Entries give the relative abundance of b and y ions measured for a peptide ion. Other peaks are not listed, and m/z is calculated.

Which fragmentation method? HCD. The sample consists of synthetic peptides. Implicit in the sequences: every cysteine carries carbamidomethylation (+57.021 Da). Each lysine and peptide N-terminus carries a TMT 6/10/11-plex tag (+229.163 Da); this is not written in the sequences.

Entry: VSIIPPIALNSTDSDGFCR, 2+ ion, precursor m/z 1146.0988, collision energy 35
<175.12, 5> [y1] <329.24, 25> [b1] <335.15, 1> [y2] <416.27, 59> [b2] <529.35, 100> [b3]
<539.24, 63> [y4] <642.44, 79> [b4] <654.27, 2> [y5] <739.49, 2> [b5] <741.30, 32> [y6]
<776.86, 2> [y14++] <825.38, 10> [y15++] <856.33, 3> [y7] <949.63, 2> [b7] <957.37, 2> [y8]
<1020.67, 1> [b8] <1044.41, 4> [y9] <1158.45, 5> [y10] <1271.53, 5> [y11] <1342.57, 6> [y12]
<1455.65, 2> [y13] <1552.71, 10> [y14] <1649.76, 66> [y15] <1762.84, 7> [y16] <1875.93, 1> [y17]
<1962.96, 5> [y18]

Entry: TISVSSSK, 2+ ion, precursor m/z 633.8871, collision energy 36
<331.22, 100> [b1] <376.28, 50> [y1] <444.30, 42> [b2] <531.33, 62> [b3] <550.34, 19> [y3]
<630.40, 22> [b4] <637.37, 73> [y4] <717.43, 22> [b5] <736.44, 17> [y5] <823.47, 61> [y6]
<891.50, 13> [b7] <936.56, 54> [y7]

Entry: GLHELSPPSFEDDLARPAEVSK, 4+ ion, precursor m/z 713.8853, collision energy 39
<269.17, 55> [b3++] <287.19, 7> [b1] <333.69, 86> [b4++] <376.28, 7> [y1] <381.73, 1> [y5++]
<390.23, 18> [b5++] <400.28, 43> [b2] <430.26, 3> [y6++] <433.75, 23> [b6++] <463.31, 12> [y2]
<482.28, 10> [b7++] <508.31, 3> [y7++] <537.33, 50> [b3] <543.83, 8> [y8++] <562.38, 8> [y3]
<600.37, 37> [y9++] <630.67, 14> [y15+++] <657.88, 33> [y10++] <663.02, 71> [y16+++] <666.38, 59> [b4]
<691.42, 4> [y4] <715.40, 23> [y11++] <762.46, 2> [y5] <779.46, 29> [b5] <779.92, 23> [y12++]
<853.45, 30> [y13++] <859.51, 27> [y6] <866.49, 31> [b6] <896.97, 46> [y14++] <945.49, 100> [y15++]
<994.02, 32> [y16++] <1037.54, 11> [y17++] <1094.08, 1> [y18++]

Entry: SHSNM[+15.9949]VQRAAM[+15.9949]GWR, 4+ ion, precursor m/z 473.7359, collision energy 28
<175.12, 13> [y1] <227.63, 67> [b2++] <271.15, 47> [b3++] <317.20, 13> [b1] <328.17, 73> [b4++]
<401.69, 53> [b5++] <418.22, 20> [y3] <432.22, 20> [y7++] <443.23, 7> [b10+++] <451.22, 60> [b6++]
<454.26, 100> [b2] <480.23, 20> [y12+++] <496.25, 67> [y8++] <541.29, 13> [b3] <545.78, 67> [y9++]
<565.26, 13> [y4] <619.30, 40> [y10++] <636.29, 7> [y5] <655.34, 7> [b4] <676.32, 20> [y11++]
<719.84, 13> [y12++]

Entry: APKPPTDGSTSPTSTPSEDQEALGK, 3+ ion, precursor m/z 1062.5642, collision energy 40
<301.21, 70> [b1] <376.28, 33> [y1] <378.26, 18> [b3++] <398.26, 7> [b2] <426.79, 4> [b4++]
<433.30, 100> [y2] <525.84, 6> [b6++] <546.38, 56> [y3] <583.35, 67> [b7++] <611.86, 10> [b8++]
<617.42, 59> [y4] <651.84, 2> [y10++] <655.38, 17> [b9++] <702.36, 6> [y11++] <705.90, 17> [b10++]
<746.46, 26> [y5] <749.42, 21> [b11++] <755.52, 60> [b3] <848.47, 6> [b13++] <852.57, 2> [b4]
<874.52, 27> [y6] <891.99, 2> [b14++] <989.55, 16> [y7] <1050.67, 1> [b6] <1118.59, 7> [y8]
<1165.70, 13> [b7] <1205.62, 9> [y9] <1222.72, 3> [b8] <1302.67, 36> [y10] <1309.75, 3> [b9]
<1403.72, 3> [y11] <1410.80, 3> [b10] <1490.75, 4> [y12] <1497.83, 5> [b11] <1591.80, 1> [y13]
<1688.85, 3> [y14]

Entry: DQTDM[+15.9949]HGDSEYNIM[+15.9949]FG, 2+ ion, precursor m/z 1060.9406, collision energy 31
<345.20, 16> [b1] <370.14, 18> [y3] <483.23, 4> [y4] <573.24, 10> [b8++] <616.76, 5> [b9++]
<681.28, 30> [b10++] <689.33, 35> [b4] <762.81, 19> [b11++] <819.83, 100> [b12++] <836.37, 10> [b5]
<876.37, 40> [b13++] <949.89, 17> [b14++] <973.42, 12> [b6] <1145.47, 7> [b8] <1361.55, 7> [b10]

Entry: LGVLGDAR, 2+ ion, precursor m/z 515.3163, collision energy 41
<175.12, 21> [y1] <246.16, 100> [y2] <343.25, 9> [b1] <400.28, 16> [b2] <418.20, 1> [y4]
<499.34, 22> [b3] <531.29, 2> [y5] <612.43, 7> [b4] <630.36, 1> [y6] <669.45, 5> [b5]
<687.38, 6> [y7] <784.48, 23> [b6]